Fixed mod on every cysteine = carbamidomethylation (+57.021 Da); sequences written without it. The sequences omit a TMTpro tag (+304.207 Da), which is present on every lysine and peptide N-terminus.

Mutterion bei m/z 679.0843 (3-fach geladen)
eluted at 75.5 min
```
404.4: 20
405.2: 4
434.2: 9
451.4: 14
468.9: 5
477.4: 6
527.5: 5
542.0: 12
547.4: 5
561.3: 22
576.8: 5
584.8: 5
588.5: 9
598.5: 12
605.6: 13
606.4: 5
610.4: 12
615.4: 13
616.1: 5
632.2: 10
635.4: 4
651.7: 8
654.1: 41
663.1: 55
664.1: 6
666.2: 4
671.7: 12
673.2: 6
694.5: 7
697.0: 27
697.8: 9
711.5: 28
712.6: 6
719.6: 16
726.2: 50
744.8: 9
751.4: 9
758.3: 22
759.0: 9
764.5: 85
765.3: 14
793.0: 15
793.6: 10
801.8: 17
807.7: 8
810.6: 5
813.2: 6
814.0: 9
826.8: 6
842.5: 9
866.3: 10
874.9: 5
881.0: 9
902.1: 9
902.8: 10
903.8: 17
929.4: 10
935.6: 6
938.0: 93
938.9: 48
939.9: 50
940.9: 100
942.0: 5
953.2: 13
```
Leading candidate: ELTKEDLFK
How sure: 0.99
PTMs: only the fixed ones
Formula: C75[13C]21H158N14[15N]6O26
Theoretical neutral mass: 2034.2183 Da
Precursor error: +6.3 ppm
Share of listed intensity explained: 20%
Bond coverage: 6 of 8
Source protein: Sororin (CDCA5, Q96FF9)
Location: 96-104
Protein's organism: Homo sapiens
Neutral mass: 2034.231 Da
Fragment assignments: 451.4 [y1+] | 598.5 [y2+] | 711.5 [y3+] | 801.8 [y8++] | 434.2 [b1+] | 547.4 [b2+] | 605.6 [b5++] | 663.1 [b6++] | 719.6 [b7++] | 654.1 [b6-H2O++] | 712.6 [y3+ isotope]

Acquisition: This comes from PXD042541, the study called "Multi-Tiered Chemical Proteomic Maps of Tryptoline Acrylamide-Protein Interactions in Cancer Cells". The sample under study is from Homo sapiens. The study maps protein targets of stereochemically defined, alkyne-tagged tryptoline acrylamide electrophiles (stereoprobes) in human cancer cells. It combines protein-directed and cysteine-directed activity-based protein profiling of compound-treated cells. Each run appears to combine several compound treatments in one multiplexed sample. Experimental condition: strain: Ramos; material: cells. Digestion was done with trypsin. Fragmentation by CID. Fragment m/z values are accurate only to about 0.5.